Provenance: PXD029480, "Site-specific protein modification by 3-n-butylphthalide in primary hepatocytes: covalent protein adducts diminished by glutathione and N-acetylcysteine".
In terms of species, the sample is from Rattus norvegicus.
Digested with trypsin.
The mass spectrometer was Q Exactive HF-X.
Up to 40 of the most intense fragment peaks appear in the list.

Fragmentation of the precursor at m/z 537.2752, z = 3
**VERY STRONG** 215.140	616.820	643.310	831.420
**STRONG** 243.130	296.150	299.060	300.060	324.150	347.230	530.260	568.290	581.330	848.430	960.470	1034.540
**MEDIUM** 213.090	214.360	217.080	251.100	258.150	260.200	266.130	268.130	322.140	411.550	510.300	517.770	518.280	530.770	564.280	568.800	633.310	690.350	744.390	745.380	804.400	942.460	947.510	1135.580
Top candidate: ETFPTSVSKDELEK
Reliability: 0.90
Chemical formula: C70H112N16O27 | Precursor mass error: +9.6 ppm | Explained intensity: 40% | Backbone bonds with an ion: 8 of 13 | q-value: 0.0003 | Precursor neutral mass: 1608.804 Da | Termini: one end was not made by the enzyme
Ions assigned:
213.090  b2-H2O
258.150  y2-H2O
411.550  y11+++
517.770  y9++
518.280  y4
568.290  y10++
616.820  y11++
633.310  y5
690.350  y12++
744.390  y6-NH3
831.420  y7-NH3
848.430  y7
947.510  y8
960.470  b9-NH3
1034.540  y9
1135.580  y10